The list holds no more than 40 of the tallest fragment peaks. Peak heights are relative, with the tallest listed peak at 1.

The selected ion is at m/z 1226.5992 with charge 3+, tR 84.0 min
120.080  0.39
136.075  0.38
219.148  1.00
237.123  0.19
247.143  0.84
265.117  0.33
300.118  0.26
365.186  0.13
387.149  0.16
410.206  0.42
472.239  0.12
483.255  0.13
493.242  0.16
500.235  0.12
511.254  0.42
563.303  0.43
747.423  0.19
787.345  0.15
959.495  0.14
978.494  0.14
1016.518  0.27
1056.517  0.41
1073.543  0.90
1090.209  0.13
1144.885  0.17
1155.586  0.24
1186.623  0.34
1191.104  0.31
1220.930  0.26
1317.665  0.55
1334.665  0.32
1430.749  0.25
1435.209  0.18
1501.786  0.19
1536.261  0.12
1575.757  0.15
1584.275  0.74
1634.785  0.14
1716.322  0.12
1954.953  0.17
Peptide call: FVYTPSDSLSEAAGNAITGASHAIMIGGPDAISETVK
ID confidence: 0.90
PTMs: none
Theoretical neutral mass: 3676.7931 Da
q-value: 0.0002
Stretches of unproven order: F1-V2, P5-L9, S10-A12, G14-H22, P29-D30, A31-I32, S33-K37
Annotated peaks: Imm-F 120.080, Imm-Y 136.075, a2 219.148, int(YT-CO) 237.123, b2 247.143, int(YT) 265.117, int(PSD) 300.118, int(PSDS) 387.149, b3 410.206, a4 483.255, b4-H2O 493.242, int(PSDSL) 500.235, b4 511.254, y5 563.303, y7 747.423, y9 959.495, y10 1016.518, y11-NH3 1056.517, y11 1073.543, y24 2+ 1155.586, y12 1186.623, y25 2+ 1191.104, p-NH3 3+ 1220.930, y13 1317.665, y28 2+ 1334.665, y14 1430.749, y15 1501.786, y33-NH3 2+ 1575.757, y33 2+ 1584.275, y34 2+ 1634.785, y35 2+ 1716.322

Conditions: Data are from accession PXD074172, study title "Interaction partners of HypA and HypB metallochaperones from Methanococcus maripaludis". Sample from Methanococcus maripaludis. The study identifies proteins that interact with the nickel metallochaperones HypA and HypB in the methanogen Methanococcus maripaludis. Strep-tagged HypA or HypB was overexpressed in M. maripaludis and affinity purified, and co-purifying proteins were identified by LC-MS/MS. Experimental condition: material: Strep-Tactin affinity-purified protein complexes. The proteins had been digested by trypsin. Mass spectrometer used: Orbitrap Fusion Lumos.